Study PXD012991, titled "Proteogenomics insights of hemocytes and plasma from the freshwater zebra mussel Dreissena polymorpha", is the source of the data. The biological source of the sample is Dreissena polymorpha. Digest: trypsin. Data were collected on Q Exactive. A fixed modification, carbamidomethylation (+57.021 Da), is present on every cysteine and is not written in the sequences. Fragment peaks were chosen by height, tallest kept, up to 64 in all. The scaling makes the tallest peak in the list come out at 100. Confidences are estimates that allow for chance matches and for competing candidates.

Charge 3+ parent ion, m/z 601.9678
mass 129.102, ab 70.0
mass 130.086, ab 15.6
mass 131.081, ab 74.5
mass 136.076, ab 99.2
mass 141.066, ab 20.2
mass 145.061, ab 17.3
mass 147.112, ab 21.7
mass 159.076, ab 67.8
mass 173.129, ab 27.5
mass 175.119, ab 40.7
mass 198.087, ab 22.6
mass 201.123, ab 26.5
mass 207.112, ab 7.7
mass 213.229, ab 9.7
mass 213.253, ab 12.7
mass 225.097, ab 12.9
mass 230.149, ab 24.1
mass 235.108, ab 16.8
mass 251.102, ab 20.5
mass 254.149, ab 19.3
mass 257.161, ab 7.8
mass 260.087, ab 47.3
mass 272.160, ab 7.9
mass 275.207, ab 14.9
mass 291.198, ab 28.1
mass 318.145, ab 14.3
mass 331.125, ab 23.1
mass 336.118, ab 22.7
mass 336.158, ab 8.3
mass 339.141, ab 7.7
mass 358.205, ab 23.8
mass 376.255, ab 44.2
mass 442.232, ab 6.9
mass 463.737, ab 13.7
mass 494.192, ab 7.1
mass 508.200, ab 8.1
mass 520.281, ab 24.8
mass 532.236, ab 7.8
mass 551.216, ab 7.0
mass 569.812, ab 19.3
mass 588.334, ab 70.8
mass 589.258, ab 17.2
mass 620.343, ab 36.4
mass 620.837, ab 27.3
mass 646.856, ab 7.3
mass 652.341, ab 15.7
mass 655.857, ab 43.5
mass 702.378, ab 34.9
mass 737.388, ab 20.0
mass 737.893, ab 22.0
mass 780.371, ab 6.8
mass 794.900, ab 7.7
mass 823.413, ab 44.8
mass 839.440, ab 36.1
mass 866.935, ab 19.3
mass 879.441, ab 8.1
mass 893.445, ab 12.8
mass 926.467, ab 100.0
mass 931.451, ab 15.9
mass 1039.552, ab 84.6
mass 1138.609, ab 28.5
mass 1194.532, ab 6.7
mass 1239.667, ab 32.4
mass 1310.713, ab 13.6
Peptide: ASGDYATVISHNPDTKK
How sure: 99%
Modifications: none | Molecular formula: C77H122N22O28 | Monoisotopic mass: 1802.8799 Da | Share of listed intensity explained: 82% | Order not shown by the fragments: P13-D14
Ions assigned:
926.467  y8
136.076  imm Y
1039.552  y9
131.081  a2
588.334  y5
129.102  y1-H2O
159.076  b2
260.087  internal-SGD
823.413  y15^2+
376.255  y3
655.857  y12^2+
620.343  y11^2+
839.440  y7
702.378  y6
1239.667  y11
173.129  internal-TV-CO
201.123  internal-TV
520.281  y9^2+
230.149  internal-TK
331.125  b4
336.118  internal-GDY
198.087  b3-H2O
737.893  y13^2+ isotope
147.112  y1
141.066  b2-H2O
737.388  y13^2+
569.812  y10^2+
254.149  internal-ATV-H2O
866.935  y16^2+
145.061  internal-SG
235.108  internal-YA
130.086  y1-NH3
275.207  y2
318.145  internal-YAT-H2O
463.737  y8^2+
1310.713  y12
225.097  internal-SH
336.158  internal-YAT
272.160  internal-ATV
339.141  internal-SHN
794.900  y14^2+
207.112  internal-YA-CO
646.856  y12-H2O^2+
494.192  b5
442.232  internal-PDTK